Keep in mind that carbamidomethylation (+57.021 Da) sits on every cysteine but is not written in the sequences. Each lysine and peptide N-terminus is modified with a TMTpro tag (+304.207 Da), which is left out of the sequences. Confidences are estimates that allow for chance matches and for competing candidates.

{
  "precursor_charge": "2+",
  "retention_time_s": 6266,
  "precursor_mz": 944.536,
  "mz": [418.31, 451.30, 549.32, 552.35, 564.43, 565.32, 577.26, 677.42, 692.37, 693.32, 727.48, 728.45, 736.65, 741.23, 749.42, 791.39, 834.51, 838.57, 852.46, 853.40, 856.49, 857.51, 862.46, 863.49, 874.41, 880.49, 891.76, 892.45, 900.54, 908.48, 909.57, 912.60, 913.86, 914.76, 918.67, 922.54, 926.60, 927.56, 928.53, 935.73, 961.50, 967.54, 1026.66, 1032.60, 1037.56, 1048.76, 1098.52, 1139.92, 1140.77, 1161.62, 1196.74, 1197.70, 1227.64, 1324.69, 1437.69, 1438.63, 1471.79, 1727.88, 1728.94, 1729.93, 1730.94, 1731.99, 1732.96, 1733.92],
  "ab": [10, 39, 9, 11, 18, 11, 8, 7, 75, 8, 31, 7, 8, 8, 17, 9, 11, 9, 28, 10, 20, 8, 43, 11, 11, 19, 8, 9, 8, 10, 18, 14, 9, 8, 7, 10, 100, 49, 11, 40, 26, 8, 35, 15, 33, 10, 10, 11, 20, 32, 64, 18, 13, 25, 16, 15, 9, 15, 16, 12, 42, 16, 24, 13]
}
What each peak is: 451.30 (y1), 564.43 (y2), 727.48 (y3), 856.49 (y4), 1026.66 (y6), 1196.74 (y8), 577.26 (b3), 692.37 (b4), 749.42 (b5), 862.46 (b6), 961.50 (b7), 1032.60 (b8), 1161.62 (b9), 1324.69 (b10), 1437.69 (b11), 838.57 (y4-H2O), 909.57 (y5-H2O), 549.32 (a3), 834.51 (a6), 935.73 (prec-H2O²⁺), 693.32 (b4+i), 728.45 (y3+i), 857.51 (y4+i), 863.49 (b6+i), 1197.70 (y8+i), 1438.63 (b11+i)
Assignment: SANDGIVAEYLK (prob. 99%)
Chemical formula: C72[13C]14H140N16[15N]4O26
Explained intensity: 50%
Bonds covered: 9 of 11
Protein's organism: Homo sapiens

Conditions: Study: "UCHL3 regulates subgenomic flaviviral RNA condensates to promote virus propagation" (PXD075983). Sample organism: Homo sapiens. Peptides were generated by digestion with trypsin. Acquired on Q Exactive HF with CID. The fragment scans are low resolution (about ±0.5 m/z).